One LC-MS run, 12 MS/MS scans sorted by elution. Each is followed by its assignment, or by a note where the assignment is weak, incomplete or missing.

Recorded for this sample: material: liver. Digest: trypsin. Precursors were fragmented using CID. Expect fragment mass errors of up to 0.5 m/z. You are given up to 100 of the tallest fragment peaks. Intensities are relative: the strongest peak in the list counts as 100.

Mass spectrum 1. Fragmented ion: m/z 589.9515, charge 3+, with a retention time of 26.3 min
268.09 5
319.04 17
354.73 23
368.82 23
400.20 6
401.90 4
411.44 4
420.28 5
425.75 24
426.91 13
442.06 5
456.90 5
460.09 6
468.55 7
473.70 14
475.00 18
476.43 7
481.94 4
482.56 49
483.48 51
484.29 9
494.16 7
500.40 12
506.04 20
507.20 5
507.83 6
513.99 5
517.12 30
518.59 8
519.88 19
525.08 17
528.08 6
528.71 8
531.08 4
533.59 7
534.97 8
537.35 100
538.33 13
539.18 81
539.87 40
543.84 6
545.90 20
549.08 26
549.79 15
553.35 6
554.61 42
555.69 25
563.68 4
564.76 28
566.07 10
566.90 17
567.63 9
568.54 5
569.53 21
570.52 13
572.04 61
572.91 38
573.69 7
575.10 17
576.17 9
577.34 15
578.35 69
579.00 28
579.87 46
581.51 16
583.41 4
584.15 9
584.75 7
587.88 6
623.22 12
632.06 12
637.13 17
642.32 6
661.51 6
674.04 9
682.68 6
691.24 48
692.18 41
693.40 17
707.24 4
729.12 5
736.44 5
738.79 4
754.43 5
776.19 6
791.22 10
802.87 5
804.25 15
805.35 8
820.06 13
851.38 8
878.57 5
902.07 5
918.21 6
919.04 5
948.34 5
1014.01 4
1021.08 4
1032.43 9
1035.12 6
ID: (cam)-HHAAYVNNLNATEEK - speculative; or HH(cam)AAYVNNLNATEEK - speculative; or H(cam)HAAYVNNLNATEEK - speculative
Localization is not certain.
Neutral mass: 1766.833 Da
Marked peaks (best match): 368.82 = b6 2+, 425.75 = b7 2+, 482.56 = b8 2+, 517.12 = y9 2+, 539.18 = b9 2+, 577.34 = y5, 584.15 = precursor-H2O 3+, 632.06 = b11 2+, 637.13 = b5, 691.24 = y6, 736.44 = b6, 804.25 = y7, 805.35 = y7 isotope, 1032.43 = y9

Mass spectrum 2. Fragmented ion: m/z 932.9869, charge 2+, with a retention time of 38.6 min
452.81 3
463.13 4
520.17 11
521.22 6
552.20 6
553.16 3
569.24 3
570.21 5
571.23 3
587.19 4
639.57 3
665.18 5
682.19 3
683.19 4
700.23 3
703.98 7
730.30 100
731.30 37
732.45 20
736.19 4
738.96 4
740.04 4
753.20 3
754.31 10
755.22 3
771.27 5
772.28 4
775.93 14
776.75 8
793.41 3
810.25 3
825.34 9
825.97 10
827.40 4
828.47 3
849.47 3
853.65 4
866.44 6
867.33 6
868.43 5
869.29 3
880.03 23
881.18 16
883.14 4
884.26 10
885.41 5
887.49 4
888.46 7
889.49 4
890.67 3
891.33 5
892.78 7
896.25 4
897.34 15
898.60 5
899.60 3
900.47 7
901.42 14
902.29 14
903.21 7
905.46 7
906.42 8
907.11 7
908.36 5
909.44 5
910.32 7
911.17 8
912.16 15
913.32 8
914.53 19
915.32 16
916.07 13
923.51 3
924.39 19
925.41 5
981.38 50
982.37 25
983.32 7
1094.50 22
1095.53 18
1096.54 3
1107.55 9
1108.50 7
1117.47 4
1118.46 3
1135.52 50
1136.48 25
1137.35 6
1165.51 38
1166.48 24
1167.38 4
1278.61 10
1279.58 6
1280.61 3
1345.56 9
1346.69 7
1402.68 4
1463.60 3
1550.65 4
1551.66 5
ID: TNVSGGAIALGH(cam)PLGGSGSR - fair
Neutral mass: 1863.959 Da
Marked peaks: 463.13 = y5, 520.17 = y6, 569.24 = b7-H2O, 570.21 = b7-NH3, 587.19 = b7, 682.19 = b8-H2O, 683.19 = b8-NH3, 700.23 = b8, 730.30 = y8, 731.30 = y8 isotope, 754.31 = b9-NH3, 755.22 = b9-NH3 isotope, 771.27 = b9, 775.93 = y17 2+, 825.34 = y18 2+, 866.44 = b10-H2O, 906.42 = y9-H2O, 923.51 = b11-H2O, 981.38 = y10, 982.37 = y10 isotope, 1094.50 = y11, 1095.53 = y11 isotope, 1107.55 = a12, 1117.47 = b12-H2O, 1135.52 = b12, 1136.48 = b12 isotope, 1165.51 = y12, 1166.48 = y12 isotope, 1278.61 = y13, 1279.58 = y13 isotope, 1345.56 = b14, 1346.69 = b14 isotope, 1402.68 = b15, 1463.60 = y16, 1550.65 = y17

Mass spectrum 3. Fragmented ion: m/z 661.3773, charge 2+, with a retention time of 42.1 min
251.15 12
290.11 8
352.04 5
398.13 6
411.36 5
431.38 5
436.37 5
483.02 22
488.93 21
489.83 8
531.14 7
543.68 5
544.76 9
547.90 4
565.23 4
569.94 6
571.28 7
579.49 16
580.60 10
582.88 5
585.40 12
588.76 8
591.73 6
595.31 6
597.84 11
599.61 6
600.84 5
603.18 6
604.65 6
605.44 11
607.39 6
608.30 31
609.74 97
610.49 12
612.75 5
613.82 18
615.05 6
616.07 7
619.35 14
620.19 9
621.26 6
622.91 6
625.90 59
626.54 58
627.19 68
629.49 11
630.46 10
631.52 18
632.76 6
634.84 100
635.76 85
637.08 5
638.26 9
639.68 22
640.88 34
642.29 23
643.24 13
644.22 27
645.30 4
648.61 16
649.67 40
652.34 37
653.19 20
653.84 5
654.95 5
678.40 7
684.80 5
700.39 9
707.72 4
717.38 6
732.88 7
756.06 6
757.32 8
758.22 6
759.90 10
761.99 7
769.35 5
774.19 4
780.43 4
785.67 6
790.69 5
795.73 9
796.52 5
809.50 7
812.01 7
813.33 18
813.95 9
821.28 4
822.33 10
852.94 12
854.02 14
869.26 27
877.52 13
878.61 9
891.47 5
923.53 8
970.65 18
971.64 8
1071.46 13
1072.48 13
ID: no reliable match
Neutral mass: 1320.740 Da

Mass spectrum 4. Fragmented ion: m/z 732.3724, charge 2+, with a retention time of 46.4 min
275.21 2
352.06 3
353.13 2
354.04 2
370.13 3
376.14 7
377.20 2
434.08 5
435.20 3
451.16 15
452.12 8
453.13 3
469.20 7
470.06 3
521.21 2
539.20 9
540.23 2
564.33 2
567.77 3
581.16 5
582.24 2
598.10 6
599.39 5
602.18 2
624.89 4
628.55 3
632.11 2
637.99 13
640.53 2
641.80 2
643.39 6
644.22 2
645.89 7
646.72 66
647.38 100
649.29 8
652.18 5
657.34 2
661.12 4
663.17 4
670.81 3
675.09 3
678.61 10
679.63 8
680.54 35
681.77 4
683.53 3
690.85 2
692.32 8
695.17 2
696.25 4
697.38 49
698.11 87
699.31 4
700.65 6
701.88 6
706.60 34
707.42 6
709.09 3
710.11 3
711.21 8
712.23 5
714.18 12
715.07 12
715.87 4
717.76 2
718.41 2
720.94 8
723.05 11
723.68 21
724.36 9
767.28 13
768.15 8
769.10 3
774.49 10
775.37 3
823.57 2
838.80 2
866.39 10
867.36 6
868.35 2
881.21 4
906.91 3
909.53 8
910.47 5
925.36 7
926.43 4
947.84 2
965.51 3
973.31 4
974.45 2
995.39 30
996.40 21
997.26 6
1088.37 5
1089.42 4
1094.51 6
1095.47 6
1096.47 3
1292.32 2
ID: not identified
Neutral mass: 1462.730 Da

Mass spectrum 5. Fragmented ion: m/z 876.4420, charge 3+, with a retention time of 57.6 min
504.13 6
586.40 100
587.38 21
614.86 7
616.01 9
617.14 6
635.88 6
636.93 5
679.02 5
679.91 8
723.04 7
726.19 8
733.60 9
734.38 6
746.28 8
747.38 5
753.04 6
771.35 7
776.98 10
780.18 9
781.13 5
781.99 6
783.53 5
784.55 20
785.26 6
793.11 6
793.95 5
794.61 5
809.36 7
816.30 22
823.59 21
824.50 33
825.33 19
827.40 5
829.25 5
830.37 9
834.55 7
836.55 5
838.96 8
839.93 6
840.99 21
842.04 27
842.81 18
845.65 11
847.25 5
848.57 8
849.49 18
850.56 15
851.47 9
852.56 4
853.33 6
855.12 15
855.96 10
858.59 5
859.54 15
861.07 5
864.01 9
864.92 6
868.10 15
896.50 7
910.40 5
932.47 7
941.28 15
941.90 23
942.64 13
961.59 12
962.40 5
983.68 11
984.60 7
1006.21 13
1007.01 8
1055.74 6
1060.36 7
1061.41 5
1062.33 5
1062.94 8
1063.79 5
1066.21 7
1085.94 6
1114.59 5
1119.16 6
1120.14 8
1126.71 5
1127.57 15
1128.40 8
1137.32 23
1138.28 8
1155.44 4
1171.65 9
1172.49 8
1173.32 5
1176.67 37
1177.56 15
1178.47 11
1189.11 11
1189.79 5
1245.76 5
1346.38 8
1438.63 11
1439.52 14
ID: (cam)-FAVELEGEQPISVPPSTNHTVYR - speculative
Neutral mass: 2626.304 Da
Marked peaks: 504.13 = b4, 586.40 = y10 2+, 746.28 = b6, 771.35 = y6-H2O, 784.55 = y14 2+, 848.57 = y15 2+, 932.47 = b8, 941.90 = y17 2+, 1006.21 = y18 2+, 1060.36 = b9, 1061.41 = b9 isotope, 1171.65 = y10, 1172.49 = y10 isotope, 1176.67 = y21 2+

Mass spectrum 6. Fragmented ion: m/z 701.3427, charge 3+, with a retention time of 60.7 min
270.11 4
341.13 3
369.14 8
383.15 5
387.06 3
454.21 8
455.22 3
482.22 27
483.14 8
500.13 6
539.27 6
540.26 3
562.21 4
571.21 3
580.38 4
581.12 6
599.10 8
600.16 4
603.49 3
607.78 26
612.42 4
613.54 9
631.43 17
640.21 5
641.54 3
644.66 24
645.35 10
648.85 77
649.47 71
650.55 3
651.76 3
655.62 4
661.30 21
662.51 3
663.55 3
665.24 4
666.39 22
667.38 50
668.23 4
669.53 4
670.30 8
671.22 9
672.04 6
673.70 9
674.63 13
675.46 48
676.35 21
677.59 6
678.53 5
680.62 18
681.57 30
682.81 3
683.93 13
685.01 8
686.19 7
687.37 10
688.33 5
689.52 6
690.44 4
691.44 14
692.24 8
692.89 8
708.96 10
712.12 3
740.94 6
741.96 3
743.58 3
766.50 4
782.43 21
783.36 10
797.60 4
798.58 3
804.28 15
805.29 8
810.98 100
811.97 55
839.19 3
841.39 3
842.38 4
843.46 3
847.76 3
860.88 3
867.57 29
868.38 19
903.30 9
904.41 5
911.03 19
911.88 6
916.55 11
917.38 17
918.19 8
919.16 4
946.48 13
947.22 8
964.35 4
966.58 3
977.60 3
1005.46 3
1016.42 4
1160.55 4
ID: GLVVLGFPC(cam)NQFGHQEN(deam)GK - fair; or GLVVLGFPC(cam)NQFGHQ(deam)ENGK - speculative; or GLVVLGFPC(cam)N(deam)QFGHQENGK - speculative
Localization is not certain.
Neutral mass: 2101.006 Da
Marked peaks (best match): 270.11 = b3, 369.14 = b4, 482.22 = b5, 483.14 = b5 isotope, 539.27 = b6, 580.38 = y10 2+, 708.96 = y12 2+, 782.43 = y13 2+, 810.98 = y14 2+, 867.57 = y15 2+, 917.38 = y8, 918.19 = y8 isotope, 966.58 = y17 2+

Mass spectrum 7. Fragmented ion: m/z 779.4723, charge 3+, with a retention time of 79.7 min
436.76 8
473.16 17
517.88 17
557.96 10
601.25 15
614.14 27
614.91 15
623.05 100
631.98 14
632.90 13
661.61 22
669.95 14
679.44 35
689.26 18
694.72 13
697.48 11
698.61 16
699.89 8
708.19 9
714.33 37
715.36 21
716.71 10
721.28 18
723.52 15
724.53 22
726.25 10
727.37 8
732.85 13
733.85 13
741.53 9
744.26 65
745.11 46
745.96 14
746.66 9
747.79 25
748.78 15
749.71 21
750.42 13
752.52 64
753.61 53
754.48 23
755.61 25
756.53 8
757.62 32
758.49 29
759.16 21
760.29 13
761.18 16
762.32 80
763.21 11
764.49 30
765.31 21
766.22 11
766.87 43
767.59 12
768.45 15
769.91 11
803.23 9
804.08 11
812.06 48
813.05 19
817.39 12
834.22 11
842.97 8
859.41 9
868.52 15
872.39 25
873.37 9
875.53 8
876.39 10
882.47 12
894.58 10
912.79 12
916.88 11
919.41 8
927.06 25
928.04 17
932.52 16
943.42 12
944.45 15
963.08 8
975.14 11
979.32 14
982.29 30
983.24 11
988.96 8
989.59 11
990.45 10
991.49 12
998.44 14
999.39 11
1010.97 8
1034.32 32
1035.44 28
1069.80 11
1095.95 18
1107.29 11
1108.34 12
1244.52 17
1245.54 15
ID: (cam)-GKLPPGPTPLPIIGNILQINVK - tentative
Neutral mass: 2335.395 Da
Marked peaks: 473.16 = y4, 601.25 = y5, 669.95 = b13 2+, 698.61 = b14 2+, 714.33 = y6, 715.36 = y6 isotope, 755.61 = b15 2+, 766.87 = y14 2+, 812.06 = b16 2+, 868.52 = b17 2+, 932.52 = b18 2+, 1095.95 = b21 2+

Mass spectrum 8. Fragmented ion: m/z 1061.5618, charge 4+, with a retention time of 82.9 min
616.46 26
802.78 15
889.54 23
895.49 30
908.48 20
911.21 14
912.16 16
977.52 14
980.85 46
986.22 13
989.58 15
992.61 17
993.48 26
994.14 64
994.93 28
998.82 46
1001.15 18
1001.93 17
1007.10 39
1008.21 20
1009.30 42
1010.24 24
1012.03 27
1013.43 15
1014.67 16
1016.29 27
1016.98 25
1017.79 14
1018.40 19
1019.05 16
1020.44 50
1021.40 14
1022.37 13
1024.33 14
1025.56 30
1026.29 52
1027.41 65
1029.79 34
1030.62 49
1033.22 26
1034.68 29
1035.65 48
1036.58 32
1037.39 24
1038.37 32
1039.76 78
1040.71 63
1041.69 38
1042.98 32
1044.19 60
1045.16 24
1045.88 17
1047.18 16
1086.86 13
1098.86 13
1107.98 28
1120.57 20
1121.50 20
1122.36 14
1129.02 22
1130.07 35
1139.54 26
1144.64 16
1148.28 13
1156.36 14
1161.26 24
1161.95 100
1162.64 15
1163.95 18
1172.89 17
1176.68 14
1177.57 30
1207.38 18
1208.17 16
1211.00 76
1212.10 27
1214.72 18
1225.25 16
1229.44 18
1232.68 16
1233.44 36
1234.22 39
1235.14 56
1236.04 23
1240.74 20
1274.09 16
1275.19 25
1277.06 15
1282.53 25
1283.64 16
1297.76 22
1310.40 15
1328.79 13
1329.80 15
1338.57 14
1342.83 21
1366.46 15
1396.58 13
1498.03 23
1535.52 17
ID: AFIAHGGTNGIYEAIYHGIPIVGIPLFGDQPDNINHIVAK at M+1 - fair
Neutral mass: 4242.218 Da (M+1 peak)
Marked peaks: 1098.86 = b21 2+, 1120.57 = y10, 1148.28 = b22 2+, 1176.68 = b23 2+ or y22-H2O 2+, 1233.44 = b24 2+, 1235.14 = y35 3+, 1498.03 = b29 2+

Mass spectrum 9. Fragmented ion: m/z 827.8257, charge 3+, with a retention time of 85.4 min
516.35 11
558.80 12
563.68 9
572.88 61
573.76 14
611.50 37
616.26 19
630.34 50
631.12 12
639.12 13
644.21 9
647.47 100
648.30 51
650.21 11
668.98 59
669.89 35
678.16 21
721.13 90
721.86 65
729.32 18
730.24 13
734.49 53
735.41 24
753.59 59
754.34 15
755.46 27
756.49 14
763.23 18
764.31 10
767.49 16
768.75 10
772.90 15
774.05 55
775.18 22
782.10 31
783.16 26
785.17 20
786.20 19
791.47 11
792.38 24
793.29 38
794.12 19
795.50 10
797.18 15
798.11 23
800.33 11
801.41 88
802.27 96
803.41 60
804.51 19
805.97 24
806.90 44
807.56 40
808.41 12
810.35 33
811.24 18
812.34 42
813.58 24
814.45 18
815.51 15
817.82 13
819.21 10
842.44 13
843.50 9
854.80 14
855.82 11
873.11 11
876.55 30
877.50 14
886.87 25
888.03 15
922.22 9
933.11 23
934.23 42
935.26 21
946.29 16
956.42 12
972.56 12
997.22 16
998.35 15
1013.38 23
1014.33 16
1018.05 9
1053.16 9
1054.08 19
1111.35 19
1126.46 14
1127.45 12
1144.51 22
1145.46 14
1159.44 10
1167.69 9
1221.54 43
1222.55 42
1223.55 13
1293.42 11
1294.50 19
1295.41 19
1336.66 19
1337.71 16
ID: TGGRLPPGPTPLPIIGNILQLDLK at M+1 - firm
Modifications: none; Elemental formula: C114H194N30O31; Monoisotopic mass: 2479.4526 Da; Matched intensity: 19%; Neutral mass: 2480.455 Da (M+1 peak)
Marked peaks: 572.88 = b12 2+, 616.26 = y5, 668.98 = y12 2+, 678.16 = b14 2+, 729.32 = y6, 734.49 = b15 2+, 763.23 = b16 2+, 774.05 = y14 2+, 842.44 = y7, 843.50 = y7 isotope, 873.11 = y16 2+, 876.55 = b18 2+, 933.11 = b19 2+, 956.42 = y8, 997.22 = b20 2+, 1111.35 = b22 2+, 1144.51 = b12, 1145.46 = b12 isotope, 1167.69 = b23 2+

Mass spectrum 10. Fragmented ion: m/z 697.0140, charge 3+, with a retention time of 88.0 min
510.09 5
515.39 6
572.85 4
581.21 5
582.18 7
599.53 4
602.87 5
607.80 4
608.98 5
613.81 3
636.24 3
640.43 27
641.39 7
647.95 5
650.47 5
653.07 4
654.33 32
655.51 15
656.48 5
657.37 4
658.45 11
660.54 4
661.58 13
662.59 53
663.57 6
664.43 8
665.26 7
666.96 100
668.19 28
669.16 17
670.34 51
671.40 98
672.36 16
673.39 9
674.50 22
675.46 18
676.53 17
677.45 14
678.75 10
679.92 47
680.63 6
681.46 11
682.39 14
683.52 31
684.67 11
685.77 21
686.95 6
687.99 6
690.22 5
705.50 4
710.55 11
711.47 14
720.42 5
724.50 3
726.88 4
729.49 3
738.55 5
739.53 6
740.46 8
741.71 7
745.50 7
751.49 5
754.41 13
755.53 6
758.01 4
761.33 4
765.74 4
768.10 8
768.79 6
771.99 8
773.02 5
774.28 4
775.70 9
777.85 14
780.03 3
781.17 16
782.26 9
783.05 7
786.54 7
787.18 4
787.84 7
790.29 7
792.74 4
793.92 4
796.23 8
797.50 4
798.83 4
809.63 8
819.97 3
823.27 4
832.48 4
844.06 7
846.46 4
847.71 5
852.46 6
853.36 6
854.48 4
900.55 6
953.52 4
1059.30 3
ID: GAC(cam)ILNMLRDYLSADTFK at M+1 - fair
Neutral mass: 2088.020 Da (M+1 peak)
Marked peaks: 581.21 = y5, 654.33 = b11 2+ or y16 3+, 754.41 = b13 2+, 781.17 = b14-H2O 2+ or y7

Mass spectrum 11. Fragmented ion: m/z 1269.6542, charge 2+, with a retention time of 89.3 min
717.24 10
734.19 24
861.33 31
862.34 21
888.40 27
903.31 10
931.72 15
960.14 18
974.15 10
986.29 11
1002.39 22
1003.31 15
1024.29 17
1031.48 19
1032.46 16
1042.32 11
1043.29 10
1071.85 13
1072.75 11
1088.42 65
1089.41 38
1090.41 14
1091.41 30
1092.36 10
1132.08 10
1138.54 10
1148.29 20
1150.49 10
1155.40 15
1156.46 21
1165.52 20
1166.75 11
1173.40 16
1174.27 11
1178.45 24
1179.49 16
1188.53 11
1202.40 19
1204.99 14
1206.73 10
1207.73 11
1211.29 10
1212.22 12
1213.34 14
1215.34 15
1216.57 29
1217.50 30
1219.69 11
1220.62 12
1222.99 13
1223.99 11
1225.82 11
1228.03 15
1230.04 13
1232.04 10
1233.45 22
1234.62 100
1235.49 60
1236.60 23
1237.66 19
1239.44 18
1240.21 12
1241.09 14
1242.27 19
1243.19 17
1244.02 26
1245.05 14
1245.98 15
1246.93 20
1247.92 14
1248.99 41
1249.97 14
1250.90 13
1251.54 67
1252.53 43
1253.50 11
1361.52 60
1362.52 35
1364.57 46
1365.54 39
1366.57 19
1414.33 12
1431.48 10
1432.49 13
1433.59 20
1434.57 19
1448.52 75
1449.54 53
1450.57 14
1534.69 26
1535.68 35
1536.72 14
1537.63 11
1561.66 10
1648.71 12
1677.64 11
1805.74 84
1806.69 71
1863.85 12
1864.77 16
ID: EDTNTITDLGILYGGIGATVISADK at M+1 - good
Modifications: none; Elemental formula: C110H181N27O41; Monoisotopic mass: 2536.2908 Da; Matched intensity: 25%; Neutral mass: 2537.294 Da (M+1 peak)
Marked peaks: 861.33 = y9, 862.34 = y9 isotope, 986.29 = b9-NH3, 1003.31 = b9, 1031.48 = y11, 1032.46 = y11 isotope, 1042.32 = b10-H2O, 1088.42 = y12, 1089.41 = y12 isotope, 1155.40 = b11-H2O, 1156.46 = b11-NH3, 1173.40 = b11, 1174.27 = b11 isotope, 1251.54 = y13, 1252.53 = y13 isotope, 1364.57 = y14, 1365.54 = y14 isotope, 1431.48 = b13-H2O, 1432.49 = b13-NH3, 1534.69 = y16, 1863.85 = y19, 1864.77 = y19 isotope

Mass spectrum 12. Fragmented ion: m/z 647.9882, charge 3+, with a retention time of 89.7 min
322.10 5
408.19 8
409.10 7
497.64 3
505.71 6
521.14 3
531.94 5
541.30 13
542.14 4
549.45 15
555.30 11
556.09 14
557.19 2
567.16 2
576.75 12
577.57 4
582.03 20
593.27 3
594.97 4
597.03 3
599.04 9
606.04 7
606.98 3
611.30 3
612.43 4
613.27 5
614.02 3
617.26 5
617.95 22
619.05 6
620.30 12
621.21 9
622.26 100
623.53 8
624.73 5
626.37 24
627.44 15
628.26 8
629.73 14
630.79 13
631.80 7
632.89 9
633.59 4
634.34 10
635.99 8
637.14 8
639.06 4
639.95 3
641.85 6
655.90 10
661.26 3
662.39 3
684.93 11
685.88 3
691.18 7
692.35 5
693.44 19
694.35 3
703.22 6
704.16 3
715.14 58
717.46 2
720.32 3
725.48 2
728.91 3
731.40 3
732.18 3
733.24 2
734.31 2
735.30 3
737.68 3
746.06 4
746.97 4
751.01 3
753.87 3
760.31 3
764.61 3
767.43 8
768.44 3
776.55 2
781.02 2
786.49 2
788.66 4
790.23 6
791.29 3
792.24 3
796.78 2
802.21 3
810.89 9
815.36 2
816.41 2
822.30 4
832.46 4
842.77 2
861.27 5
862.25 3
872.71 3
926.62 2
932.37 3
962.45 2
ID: not identified
Neutral mass: 1940.943 Da